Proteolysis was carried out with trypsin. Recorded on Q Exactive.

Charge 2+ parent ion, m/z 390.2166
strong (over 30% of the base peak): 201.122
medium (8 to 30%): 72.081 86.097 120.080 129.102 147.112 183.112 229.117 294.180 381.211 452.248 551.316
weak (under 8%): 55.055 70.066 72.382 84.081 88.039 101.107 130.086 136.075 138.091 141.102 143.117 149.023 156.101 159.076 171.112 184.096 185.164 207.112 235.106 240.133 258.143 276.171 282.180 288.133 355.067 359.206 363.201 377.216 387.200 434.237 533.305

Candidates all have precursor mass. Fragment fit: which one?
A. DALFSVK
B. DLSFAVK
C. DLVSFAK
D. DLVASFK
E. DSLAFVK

D
The counts of b and y ions that match are 1 for A, 3 for B, 4 for C, 6 for D and 1 for E.

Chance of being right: 99%
Explained peaks: Imm-V (72.081), Imm-K-NH3 (84.081), Imm-L/I (86.097), a1 (88.039), Imm-K (101.107), Imm-F (120.080), y1-H2O (129.102), y1-NH3 (130.086), VA-CO internal (143.117), y1 (147.112), AS internal (159.076), VA internal (171.112), a2 (201.122), SF-CO internal (207.112), b2 (229.117), SF internal (235.106), VAS-H2O internal (240.133), VAS internal (258.143), y2-H2O (276.171), y2 (294.180), y3-H2O (363.201), y3 (381.211), y4-H2O (434.237), y4 (452.248), y5-H2O (533.305), y5 (551.316)